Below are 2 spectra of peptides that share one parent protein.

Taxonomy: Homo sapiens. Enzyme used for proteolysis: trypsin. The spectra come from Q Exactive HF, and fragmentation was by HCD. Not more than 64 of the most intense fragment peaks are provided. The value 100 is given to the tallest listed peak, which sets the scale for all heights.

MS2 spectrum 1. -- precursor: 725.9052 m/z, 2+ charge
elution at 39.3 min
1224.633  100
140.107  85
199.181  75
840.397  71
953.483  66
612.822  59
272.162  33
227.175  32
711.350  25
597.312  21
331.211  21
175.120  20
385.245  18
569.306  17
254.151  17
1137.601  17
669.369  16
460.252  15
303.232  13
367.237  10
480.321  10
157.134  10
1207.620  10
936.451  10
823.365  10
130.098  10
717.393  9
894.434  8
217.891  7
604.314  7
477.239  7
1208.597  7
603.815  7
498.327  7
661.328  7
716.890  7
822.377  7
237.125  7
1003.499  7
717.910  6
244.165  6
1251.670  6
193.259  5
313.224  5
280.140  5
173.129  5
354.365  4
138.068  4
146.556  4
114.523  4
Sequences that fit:
1. IISK[+56.0262]IENHEGVR	0.90
Peak assignments: {"y10": 1224.633, "a2": 199.181, "y7": 840.397, "y8": 953.483, "y10++": 612.822, "int. SK[+56.0262]": 272.162, "b2": 227.175, "y6": 711.350, "y5": 597.312, "y3": 331.211, "y1": 175.120, "int. ISK[+56.0262]": 385.245, "y9++": 569.306, "int. SK[+56.0262]-H2O": 254.151, "y9": 1137.601, "y11++": 669.369, "y4": 460.252, "int. ISK[+56.0262]-H2O": 367.237, "b4-H2O": 480.321, "y10-NH3": 1207.620, "y8-NH3": 936.451, "y7-NH3": 823.365, "prec-NH3++": 717.393, "y10-NH3++": 604.314, "y8++": 477.239, "y10-H2O++": 603.815, "b4": 498.327, "y7-H2O": 822.377, "int. SK[+56.0262]-CO": 244.165}

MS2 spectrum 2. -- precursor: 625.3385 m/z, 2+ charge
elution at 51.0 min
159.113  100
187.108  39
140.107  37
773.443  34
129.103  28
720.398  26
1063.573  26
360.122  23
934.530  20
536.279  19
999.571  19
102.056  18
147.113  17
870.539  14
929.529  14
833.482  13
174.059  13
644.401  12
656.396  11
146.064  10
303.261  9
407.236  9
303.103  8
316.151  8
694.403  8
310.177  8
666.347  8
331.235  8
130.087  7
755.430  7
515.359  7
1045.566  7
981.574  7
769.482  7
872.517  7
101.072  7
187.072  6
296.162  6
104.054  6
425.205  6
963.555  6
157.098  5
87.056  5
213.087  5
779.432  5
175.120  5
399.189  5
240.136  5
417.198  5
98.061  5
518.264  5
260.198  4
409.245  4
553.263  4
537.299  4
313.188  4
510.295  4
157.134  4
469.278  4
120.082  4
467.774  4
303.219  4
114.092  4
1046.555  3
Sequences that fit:
1. SVETLK[+56.0262]EM[+15.9949]IK	0.90
Peak assignments: {"a2": 159.113, "b2": 187.108, "y1-H2O": 129.103, "y5": 720.398, "y8": 1063.573, "y7": 934.530, "y4": 536.279, "y8-CH4SO": 999.571, "immonium E": 102.056, "y1": 147.113, "y6": 833.482, "y5-CH4SO": 656.396, "y3": 407.236, "b3": 316.151, "y1-NH3": 130.087, "y8-H2O": 1045.566, "y6-CH4SO": 769.482, "immonium M": 104.054, "b4-H2O": 399.189, "b4": 417.198, "y4-H2O": 518.264, "y2": 260.198, "y7++": 467.774, "y8-NH3": 1046.555}

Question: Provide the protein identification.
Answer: Pyruvate kinase PKM (PKM, P14618).

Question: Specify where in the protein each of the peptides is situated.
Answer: SVETLKEMIK (57-66), IISKIENHEGVR (267-278).

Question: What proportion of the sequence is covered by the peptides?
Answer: 4% of the sequence (22 out of 531 residues).